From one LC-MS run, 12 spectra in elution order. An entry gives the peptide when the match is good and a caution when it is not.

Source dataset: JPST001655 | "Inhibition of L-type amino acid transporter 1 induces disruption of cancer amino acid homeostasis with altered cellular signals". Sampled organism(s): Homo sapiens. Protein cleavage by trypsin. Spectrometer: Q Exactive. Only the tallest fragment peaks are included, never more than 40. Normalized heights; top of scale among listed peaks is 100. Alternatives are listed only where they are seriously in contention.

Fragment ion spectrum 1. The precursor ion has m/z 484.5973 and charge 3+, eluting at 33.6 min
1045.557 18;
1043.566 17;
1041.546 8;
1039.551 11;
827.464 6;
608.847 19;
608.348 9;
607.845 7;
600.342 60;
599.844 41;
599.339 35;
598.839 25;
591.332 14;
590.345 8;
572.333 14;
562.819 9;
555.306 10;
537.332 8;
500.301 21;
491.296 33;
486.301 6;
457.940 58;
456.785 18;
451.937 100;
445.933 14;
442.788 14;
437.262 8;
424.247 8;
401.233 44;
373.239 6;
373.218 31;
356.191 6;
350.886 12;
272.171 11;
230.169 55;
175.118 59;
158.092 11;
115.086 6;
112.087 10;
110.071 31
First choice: [+229.1629]-GGGPGK[+229.1629]S[+79.9663]PTR
Posterior probability: 99%
Fragment ions:
112.087 → imm. R-NH3
158.092 → y_1-NH3
175.118 → y_1
230.169 → tag ion
356.191 → y_3-NH3
373.218 → y_3
373.239 → a_3
401.233 → b_3
451.937 → p-H3PO4 3+
456.785 → b_6 2+
491.296 → b_7-H3PO4 2+
555.306 → b_5
590.345 → b_9-H3PO4 2+

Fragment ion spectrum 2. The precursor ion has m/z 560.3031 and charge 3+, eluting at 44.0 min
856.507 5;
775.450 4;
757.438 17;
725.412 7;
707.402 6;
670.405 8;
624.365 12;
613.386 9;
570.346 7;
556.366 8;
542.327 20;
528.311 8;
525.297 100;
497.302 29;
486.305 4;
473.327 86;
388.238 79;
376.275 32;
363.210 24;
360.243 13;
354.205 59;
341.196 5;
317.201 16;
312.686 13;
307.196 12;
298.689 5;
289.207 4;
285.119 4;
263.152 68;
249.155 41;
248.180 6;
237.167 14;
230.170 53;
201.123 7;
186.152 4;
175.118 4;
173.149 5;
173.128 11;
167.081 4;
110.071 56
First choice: [+229.1629]-SAHVTVSGGT[+79.9663]PK[+229.1629]
Posterior probability: 98%
Fragment ions:
110.071 → imm. H
173.128 → internal-VT-CO
201.123 → internal-VT
230.170 → tag ion
237.167 → y_2 2+
263.152 → b_3 2+
289.207 → a_1
307.196 → y_4-H3PO4 2+
312.686 → b_4 2+
317.201 → b_1
354.205 → b_5-H2O 2+
360.243 → a_2
363.210 → b_5 2+
376.275 → y_1
388.238 → b_2
473.327 → y_2
497.302 → a_3
525.297 → b_3
556.366 → y_3-H3PO4
613.386 → y_4-H3PO4
624.365 → b_4
670.405 → y_5-H3PO4
707.402 → b_5-H2O
725.412 → b_5
757.438 → y_6-H3PO4
856.507 → y_7-H3PO4

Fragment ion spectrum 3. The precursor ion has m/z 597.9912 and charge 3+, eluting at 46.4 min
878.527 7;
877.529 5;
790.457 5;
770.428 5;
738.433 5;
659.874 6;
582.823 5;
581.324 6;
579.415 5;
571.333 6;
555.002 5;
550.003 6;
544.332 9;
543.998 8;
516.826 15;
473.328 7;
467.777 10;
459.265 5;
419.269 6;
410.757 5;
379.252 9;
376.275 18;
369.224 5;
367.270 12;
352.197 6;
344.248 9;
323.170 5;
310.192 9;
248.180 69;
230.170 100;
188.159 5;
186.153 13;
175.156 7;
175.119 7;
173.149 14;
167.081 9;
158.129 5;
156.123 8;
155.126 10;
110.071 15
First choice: [+229.1629]-SK[+229.1629]T[+79.9663]M[+15.9949]PPQVPPR
Posterior probability: 50%
Next best: [+229.1629]-S[+79.9663]K[+229.1629]TM[+15.9949]PPQVPPR, 40%
The fragments leave the site open.
Fragment ions for the first candidate:
175.119 → y_1
230.170 → tag ion
352.197 → y_3-NH3
369.224 → y_3
379.252 → b_3-H3PO4 2+
790.457 → y_7

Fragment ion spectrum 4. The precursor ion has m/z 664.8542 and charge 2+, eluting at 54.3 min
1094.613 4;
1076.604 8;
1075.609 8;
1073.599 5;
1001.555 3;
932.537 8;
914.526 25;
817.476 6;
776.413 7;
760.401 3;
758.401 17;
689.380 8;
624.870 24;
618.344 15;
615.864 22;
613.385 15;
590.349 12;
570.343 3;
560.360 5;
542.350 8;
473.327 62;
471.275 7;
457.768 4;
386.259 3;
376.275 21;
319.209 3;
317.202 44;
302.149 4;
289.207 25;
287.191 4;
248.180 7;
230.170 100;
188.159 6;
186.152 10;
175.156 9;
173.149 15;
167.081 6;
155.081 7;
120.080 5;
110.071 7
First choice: [+229.1629]-SPGFAS[+79.9663]PK[+229.1629]
Posterior probability: 99%
Fragment ions:
120.080 → imm. F
155.081 → internal-PG
230.170 → tag ion
289.207 → a_1
302.149 → internal-PGF
317.202 → b_1
376.275 → y_1
386.259 → a_2
457.768 → y_7-H3PO4 2+
471.275 → b_3
473.327 → y_2
542.350 → y_3-H3PO4
590.349 → a_4
613.385 → y_4-H3PO4
615.864 → p-H3PO4 2+
618.344 → b_4
689.380 → b_5
758.401 → b_6-H3PO4
817.476 → y_6-H3PO4
914.526 → y_7-H3PO4

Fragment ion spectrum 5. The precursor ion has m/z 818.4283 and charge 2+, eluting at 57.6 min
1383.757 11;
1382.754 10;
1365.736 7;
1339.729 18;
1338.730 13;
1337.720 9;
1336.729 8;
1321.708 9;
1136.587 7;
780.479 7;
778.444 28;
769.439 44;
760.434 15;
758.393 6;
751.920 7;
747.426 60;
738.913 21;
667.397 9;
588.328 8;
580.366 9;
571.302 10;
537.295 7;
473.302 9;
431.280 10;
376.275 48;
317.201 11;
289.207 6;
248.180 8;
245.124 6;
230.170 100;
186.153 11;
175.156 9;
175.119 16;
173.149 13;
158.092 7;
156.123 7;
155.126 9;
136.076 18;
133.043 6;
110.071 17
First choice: [+229.1629]-SRDTS[+79.9663]LSGFK[+229.1629]
Posterior probability: 60%
Next best: [+229.1629]-SRDT[+79.9663]SLSGFK[+229.1629], 35%
The fragments leave the site open.
Fragment ions for the first candidate:
230.170 → tag ion
289.207 → a_1
317.201 → b_1
376.275 → y_1
473.302 → b_2
571.302 → b_3-NH3
580.366 → y_3
588.328 → b_3
667.397 → y_4
758.393 → b_5-H3PO4
769.439 → p-H3PO4 2+
780.479 → y_5

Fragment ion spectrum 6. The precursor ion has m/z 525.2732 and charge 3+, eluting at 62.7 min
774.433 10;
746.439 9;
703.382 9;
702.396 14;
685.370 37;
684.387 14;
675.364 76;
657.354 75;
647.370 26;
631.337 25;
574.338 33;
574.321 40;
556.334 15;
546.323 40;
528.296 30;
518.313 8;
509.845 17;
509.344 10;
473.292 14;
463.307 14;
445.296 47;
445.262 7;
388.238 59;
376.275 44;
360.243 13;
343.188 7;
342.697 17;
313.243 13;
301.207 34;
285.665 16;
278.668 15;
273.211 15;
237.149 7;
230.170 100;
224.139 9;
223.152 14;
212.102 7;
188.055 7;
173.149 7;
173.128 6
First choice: [+229.1629]-ASWTVQES[+79.9663]K[+229.1629]
Posterior probability: 99%
Fragment ions:
223.152 → y_2-H3PO4 2+
230.170 → tag ion
273.211 → a_1
301.207 → b_1
360.243 → a_2
376.275 → y_1
388.238 → b_2
445.296 → y_2-H3PO4
546.323 → a_3
574.321 → b_3
574.338 → y_3-H3PO4
647.370 → a_4
657.354 → b_4-H2O
675.364 → b_4
702.396 → y_4-H3PO4
746.439 → a_5
774.433 → b_5

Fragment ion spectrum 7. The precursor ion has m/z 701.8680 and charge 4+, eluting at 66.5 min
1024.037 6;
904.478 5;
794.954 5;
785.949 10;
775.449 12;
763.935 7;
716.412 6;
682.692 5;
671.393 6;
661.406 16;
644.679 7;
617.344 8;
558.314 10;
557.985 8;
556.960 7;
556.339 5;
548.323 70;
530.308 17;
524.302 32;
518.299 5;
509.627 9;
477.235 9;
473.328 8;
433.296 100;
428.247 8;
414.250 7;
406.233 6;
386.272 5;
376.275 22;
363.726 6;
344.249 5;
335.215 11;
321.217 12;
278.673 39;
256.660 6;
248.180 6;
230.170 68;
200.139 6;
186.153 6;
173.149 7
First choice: [+229.1629]-RTS[+79.9663]LGEVSK[+229.1629]GDTMENLDGK[+229.1629]
Posterior probability: 80%
Next best: [+229.1629]-RT[+79.9663]SLGEVSK[+229.1629]GDTMENLDGK[+229.1629], 15%
The fragments leave the site open.
Fragment ions for the first candidate:
230.170 → tag ion
278.673 → b_3-H3PO4 2+
335.215 → b_4-H3PO4 2+
363.726 → b_5-H3PO4 2+
376.275 → y_1
386.272 → b_1
428.247 → b_6-H3PO4 2+
433.296 → y_2
477.235 → b_6 2+
530.308 → y_3-H2O
548.323 → y_3
556.339 → b_3-H3PO4
556.960 → b_11 3+
617.344 → internal-SK[+229.1629]GD
661.406 → y_4
775.449 → y_5
785.949 → b_11-H3PO4 2+

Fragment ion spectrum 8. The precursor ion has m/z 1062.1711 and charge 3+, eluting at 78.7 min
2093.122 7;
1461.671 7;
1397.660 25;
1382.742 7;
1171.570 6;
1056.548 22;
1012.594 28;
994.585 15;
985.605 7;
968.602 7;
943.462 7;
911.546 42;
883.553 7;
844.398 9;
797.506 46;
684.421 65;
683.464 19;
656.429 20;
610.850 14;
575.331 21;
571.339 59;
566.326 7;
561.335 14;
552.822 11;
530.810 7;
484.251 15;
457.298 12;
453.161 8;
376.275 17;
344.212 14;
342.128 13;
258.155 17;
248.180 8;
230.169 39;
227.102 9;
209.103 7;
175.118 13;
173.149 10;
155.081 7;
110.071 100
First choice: [+229.1629]-NLNIINTHAYNQPEDLVYS[+79.9663]QPEM[+15.9949]R
Posterior probability: 65%
Next best: [+229.1629]-NLNIINTHAY[+79.9663]NQPEDLVYSQPEM[+15.9949]R, 15%; [+229.1629]-NLNIINTHAYNQPEDLVY[+79.9663]SQPEM[+15.9949]R, 10%
The fragments leave the site open.
Fragment ions for the first candidate:
110.071 → imm. H
175.118 → y_1
209.103 → internal-HA
227.102 → internal-PE
230.169 → tag ion
258.155 → y_2-CH4SO
342.128 → internal-PED
344.212 → b_1
457.298 → b_2
484.251 → y_4-CH4SO
566.326 → b_8-H2O 2+
571.339 → b_3
575.331 → b_8 2+
610.850 → b_9 2+
656.429 → a_4
684.421 → b_4
797.506 → b_5
883.553 → a_6
911.546 → b_6
994.585 → b_7-H2O
1012.594 → b_7
1461.671 → y_12-H3PO4

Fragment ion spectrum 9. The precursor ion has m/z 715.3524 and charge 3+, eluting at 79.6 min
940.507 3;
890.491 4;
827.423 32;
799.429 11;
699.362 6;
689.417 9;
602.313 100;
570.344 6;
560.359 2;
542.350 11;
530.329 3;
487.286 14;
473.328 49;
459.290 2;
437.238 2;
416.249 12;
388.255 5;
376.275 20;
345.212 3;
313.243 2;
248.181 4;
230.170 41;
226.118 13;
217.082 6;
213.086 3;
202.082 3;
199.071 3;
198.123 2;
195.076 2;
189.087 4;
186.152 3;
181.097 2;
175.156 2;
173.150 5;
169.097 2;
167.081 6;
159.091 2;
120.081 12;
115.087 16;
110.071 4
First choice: [+229.1629]-WADPQISESNFS[+79.9663]PK[+229.1629]
Posterior probability: 95%
Fragment ions:
120.081 → imm. F
159.091 → imm. W
189.087 → internal-SE-CO
198.123 → internal-PQ-CO
199.071 → internal-SE-H2O
202.082 → internal-SN
213.086 → internal-DP
217.082 → internal-SE
226.118 → internal-PQ
230.170 → tag ion
345.212 → y_4-H3PO4 2+
376.275 → y_1
388.255 → a_1
416.249 → b_1
459.290 → a_2
473.328 → y_2
487.286 → b_2
542.350 → y_3-H3PO4
602.313 → b_3
689.417 → y_4-H3PO4
699.362 → b_4
799.429 → a_5
827.423 → b_5
890.491 → y_6-H3PO4
940.507 → b_6

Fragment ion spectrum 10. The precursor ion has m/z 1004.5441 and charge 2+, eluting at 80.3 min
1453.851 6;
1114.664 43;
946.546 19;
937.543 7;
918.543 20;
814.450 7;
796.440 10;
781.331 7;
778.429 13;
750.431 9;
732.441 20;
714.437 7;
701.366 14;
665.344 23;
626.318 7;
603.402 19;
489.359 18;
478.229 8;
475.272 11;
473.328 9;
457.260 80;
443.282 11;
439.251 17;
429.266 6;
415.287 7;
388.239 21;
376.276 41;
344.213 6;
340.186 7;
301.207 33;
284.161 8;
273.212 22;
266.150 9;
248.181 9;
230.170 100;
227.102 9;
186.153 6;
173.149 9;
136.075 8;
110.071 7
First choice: [+229.1629]-ASS[+79.9663]PELPVSVENIK[+229.1629]
Posterior probability: 99%
Fragment ions:
227.102 → internal-PE
230.170 → tag ion
266.150 → internal-PVS-H2O
273.212 → a_1
284.161 → internal-PVS
301.207 → b_1
340.186 → internal-PEL
376.276 → y_1
388.239 → b_2
439.251 → internal-ELPV
457.260 → b_3-H3PO4
489.359 → y_2
603.402 → y_3
626.318 → internal-PVSVEN
714.437 → y_4-H2O
732.441 → y_4
781.331 → b_5
796.440 → b_6-H3PO4
918.543 → y_6
1114.664 → y_8
1453.851 → y_11

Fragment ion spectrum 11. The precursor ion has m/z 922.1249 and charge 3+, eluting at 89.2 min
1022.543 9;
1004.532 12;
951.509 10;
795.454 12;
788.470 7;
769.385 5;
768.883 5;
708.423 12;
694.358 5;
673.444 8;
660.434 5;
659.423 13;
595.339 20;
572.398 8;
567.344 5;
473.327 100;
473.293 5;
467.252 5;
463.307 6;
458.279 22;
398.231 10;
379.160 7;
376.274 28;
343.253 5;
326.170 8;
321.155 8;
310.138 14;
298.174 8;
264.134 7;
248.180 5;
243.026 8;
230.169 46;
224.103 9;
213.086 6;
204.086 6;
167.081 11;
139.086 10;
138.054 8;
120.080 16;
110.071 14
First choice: [+229.1629]-IDHLSSS[+79.9663]APGS[+79.9663]PPDLLESVPK[+229.1629]
Posterior probability: 65%
Next best: [+229.1629]-IDHLSS[+79.9663]SAPGS[+79.9663]PPDLLESVPK[+229.1629], 35%
The fragments leave the site open.
Fragment ions for the first candidate:
110.071 → imm. H
213.086 → internal-PD
230.169 → tag ion
298.174 → b_3 2+
310.138 → internal-PPD
326.170 → internal-PDL
343.253 → b_1
376.274 → y_1
398.231 → b_5 2+
458.279 → b_2
473.327 → y_2
567.344 → a_3
572.398 → y_3
595.339 → b_3
659.423 → y_4
708.423 → b_4
788.470 → y_5
795.454 → b_5
951.509 → b_7-H3PO4
1022.543 → b_8-H3PO4

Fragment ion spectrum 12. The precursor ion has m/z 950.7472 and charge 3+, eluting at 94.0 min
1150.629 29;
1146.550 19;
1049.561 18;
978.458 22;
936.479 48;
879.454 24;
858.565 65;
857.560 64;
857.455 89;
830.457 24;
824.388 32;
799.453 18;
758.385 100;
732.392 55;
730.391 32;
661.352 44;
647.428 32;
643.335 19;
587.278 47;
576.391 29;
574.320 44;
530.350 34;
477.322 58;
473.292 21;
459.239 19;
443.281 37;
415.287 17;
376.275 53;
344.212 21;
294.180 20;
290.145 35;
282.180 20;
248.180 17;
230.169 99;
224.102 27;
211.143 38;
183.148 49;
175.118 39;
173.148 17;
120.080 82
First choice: [+229.1629]-NVMSAFGLTDDQVS[+79.9663]GPPS[+79.9663]APAEDR
Posterior probability: 95%
Next best: [+229.1629]-NVMSAFGLT[+79.9663]DDQVSGPPS[+79.9663]APAEDR, 5%
The fragments leave the site open.
Fragment ions for the first candidate:
120.080 → imm. F
175.118 → y_1
230.169 → tag ion
290.145 → y_2
344.212 → b_1
415.287 → a_2
443.281 → b_2
574.320 → b_3
587.278 → y_5
643.335 → b_4-H2O
661.352 → b_4
732.392 → b_5
824.388 → y_8-H3PO4
879.454 → b_6
936.479 → b_7
978.458 → y_10-H3PO4
1049.561 → b_8